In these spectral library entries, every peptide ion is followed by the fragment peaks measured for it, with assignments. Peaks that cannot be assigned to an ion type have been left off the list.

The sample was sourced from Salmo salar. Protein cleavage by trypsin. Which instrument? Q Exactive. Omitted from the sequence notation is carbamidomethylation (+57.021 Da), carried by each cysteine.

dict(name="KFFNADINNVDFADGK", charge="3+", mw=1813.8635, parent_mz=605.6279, peaks=[(173.06,18,"DG internal"),(204.13,74,"y2"),(235.11,40,"DF-CO internal"),(263.10,22,"DF internal"),(301.15,14,"y3-H2O"),(319.16,39,"y3"),(334.14,14,"DFA internal"),(372.19,4,"y4-H2O"),(390.20,33,"y4"),(405.23,7,"b3-H2O"),(423.24,12,"b3"),(448.18,15,"FNAD internal"),(520.25,18,"b4-NH3"),(537.27,54,"y5"),(634.28,13,"y6-H2O"),(652.29,100,"y6"),(706.32,13,"b6-NH3"),(723.34,81,"b6"),(751.36,18,"y7"),(836.42,20,"b7"),(865.41,6,"y8"),(933.45,6,"b8-NH3"),(950.47,20,"b8"),(962.42,12,"y9-NH3"),(1047.49,16,"b9-NH3"),(1064.51,16,"b9"),(1261.57,4,"b11-NH3")])
Assignment confidence: confident, 99%

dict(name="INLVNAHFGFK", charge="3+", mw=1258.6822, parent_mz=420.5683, peaks=[(200.14,100,"a2"),(213.16,5,"LV internal"),(228.13,55,"b2"),(285.13,11,"HF internal"),(294.18,13,"y2"),(318.17,6,"y5++"),(323.15,28,"NAH internal"),(327.20,10,"NLV internal"),(351.20,22,"y3"),(410.71,18,"y7++"),(422.21,11,"VNAH internal"),(470.21,11,"NAHF internal"),(489.22,6,"HFGF internal"),(498.27,58,"y4"),(635.33,41,"y5"),(706.36,22,"y6"),(803.39,12,"y7-NH3"),(820.41,76,"y7"),(919.48,35,"y8")])
Assignment confidence: confident, 99%

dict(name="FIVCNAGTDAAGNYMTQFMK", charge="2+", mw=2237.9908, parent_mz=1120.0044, peaks=[(233.16,98,"a2"),(260.11,39,"VC internal"),(261.16,100,"b2"),(346.12,32,"CNA internal"),(374.15,31,"VCN internal"),(425.22,34,"y3"),(536.26,25,"y4-NH3"),(553.28,14,"y4"),(617.28,11,"b5-NH3"),(654.33,61,"y5"),(705.33,14,"b6"),(785.37,34,"y6"),(948.44,10,"y7"),(1062.48,9,"y8"),(1190.54,43,"y10"),(1261.57,38,"y11"),(1376.60,12,"y12"),(1534.67,55,"y14"),(1605.72,24,"y15")])
Assignment confidence: confident, 99%

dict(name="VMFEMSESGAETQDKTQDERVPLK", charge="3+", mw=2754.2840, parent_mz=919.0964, peaks=[(201.09,16,"AE internal"),(203.12,100,"a2"),(231.12,82,"b2"),(240.10,19,"GAE-H2O internal"),(249.12,37,"FE-CO internal"),(258.11,10,"GAE internal"),(277.12,81,"FE internal"),(345.14,7,"TQD internal"),(357.25,41,"y3"),(378.18,25,"b3"),(408.16,40,"MFE internal"),(456.32,6,"y4"),(479.23,6,"a4"),(507.23,19,"b4"),(612.42,20,"y5"),(741.46,81,"y6"),(843.93,18,"y14++"),(856.48,7,"y7"),(879.45,17,"y15++"),(907.96,45,"y16++"),(942.96,8,"y17-NH3++"),(984.55,16,"y8"),(1007.49,23,"y18-NH3++"),(1051.01,10,"y19-NH3++"),(1085.60,31,"y9"),(1116.52,29,"y20-NH3++"),(1125.04,65,"y20++"),(1189.56,35,"y21++"),(1213.70,42,"y10"),(1254.58,8,"y22-NH3++"),(1328.70,16,"y11"),(1557.81,7,"y13")])
Assignment confidence: probable, 90%